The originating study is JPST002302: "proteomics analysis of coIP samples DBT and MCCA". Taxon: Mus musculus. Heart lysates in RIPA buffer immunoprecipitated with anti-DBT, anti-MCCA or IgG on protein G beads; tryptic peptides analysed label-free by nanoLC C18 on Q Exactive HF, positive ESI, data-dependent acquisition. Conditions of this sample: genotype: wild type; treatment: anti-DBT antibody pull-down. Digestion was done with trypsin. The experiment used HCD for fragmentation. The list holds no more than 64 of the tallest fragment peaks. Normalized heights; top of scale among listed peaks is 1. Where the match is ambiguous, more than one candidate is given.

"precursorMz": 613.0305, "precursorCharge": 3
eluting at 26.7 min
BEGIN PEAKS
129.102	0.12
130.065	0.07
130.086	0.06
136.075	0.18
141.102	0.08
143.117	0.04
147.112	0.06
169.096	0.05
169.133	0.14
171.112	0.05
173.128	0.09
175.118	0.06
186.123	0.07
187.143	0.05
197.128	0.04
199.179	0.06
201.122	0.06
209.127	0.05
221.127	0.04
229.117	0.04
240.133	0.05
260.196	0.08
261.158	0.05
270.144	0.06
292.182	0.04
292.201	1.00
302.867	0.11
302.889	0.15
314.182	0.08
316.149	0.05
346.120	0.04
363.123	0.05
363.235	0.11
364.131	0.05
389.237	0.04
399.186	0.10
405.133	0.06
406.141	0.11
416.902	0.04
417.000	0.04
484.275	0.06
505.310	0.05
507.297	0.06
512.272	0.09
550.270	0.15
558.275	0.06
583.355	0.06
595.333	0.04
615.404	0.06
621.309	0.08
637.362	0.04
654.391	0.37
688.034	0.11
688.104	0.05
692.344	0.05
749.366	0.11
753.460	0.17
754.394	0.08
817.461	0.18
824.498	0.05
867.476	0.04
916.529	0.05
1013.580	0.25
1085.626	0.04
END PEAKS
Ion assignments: 147.112 = y1, 260.196 = y2, 389.237 = y3, 615.404 = y5, 817.461 = y7, 916.529 = y8, 1013.580 = y9, 507.297 = y9++, 171.112 = b2, 654.391 = b6, 753.460 = b7, 824.498 = b8, 129.102 = y1-H2O, 130.086 = y1-NH3, 637.362 = b6-NH3, 143.117 = a2, 316.149 = int(SDI), 399.186 = int(PVSD), 512.272 = int(PVSDI)
Candidate: VAAK(cam)LNVAPVSDIIEIK (likely)
Observed mass: 1836.070 Da